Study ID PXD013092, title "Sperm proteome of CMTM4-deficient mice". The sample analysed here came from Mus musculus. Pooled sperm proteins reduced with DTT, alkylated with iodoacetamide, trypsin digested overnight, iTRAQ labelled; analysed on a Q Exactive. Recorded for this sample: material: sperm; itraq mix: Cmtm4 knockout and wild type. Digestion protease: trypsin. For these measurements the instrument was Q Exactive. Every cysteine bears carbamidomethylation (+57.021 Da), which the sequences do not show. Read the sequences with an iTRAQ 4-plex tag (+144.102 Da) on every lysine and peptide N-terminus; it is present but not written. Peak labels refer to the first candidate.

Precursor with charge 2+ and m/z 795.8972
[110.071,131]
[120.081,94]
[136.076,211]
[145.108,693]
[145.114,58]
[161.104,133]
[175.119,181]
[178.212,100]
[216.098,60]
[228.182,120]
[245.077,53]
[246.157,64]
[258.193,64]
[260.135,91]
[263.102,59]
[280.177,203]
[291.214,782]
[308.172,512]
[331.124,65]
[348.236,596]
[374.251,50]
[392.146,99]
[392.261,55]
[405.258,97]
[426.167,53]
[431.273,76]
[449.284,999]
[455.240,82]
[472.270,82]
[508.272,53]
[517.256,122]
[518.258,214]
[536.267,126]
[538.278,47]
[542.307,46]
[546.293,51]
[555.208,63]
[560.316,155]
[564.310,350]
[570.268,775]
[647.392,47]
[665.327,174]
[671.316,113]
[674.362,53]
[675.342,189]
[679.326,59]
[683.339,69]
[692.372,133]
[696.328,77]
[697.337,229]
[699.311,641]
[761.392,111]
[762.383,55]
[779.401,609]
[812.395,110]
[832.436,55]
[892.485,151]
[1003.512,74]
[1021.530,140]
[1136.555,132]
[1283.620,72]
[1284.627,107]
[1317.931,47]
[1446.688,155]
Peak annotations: imm F = 120.081, imm Y = 136.076, whole tag = 145.108, SQ internal = 216.098, DE internal = 245.077, FD internal = 263.102, a1 = 280.177, y1 = 291.214, b1 = 308.172, SQD internal = 331.124, y2 = 348.236, FDE internal = 392.146, y3-H2O = 431.273, y3 = 449.284, b2 = 455.240, y4 = 564.310, b3 = 570.268, a4 = 671.316, y5-H2O = 674.362, y5-NH3 = 675.342, y5 = 692.372, b4 = 699.311, y6-H2O = 761.392, y6 = 779.401, b5 = 812.395, y7 = 892.485, y8-H2O = 1003.512, y8 = 1021.530, y9 = 1136.555, y10 = 1283.620, y10+i = 1284.627
Potential peptides:
* YFDEISQDTGK (99%)
Molecular formula: C65[13C]6H107N15[15N]2O24; Calculated mass: 1589.7817 Da; Bond coverage: 10 of 10; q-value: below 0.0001; From protein: Eukaryotic peptide chain release factor subunit 1 (Etf1, Q8BWY3); Residues: 290-300; Taxon: Mus musculus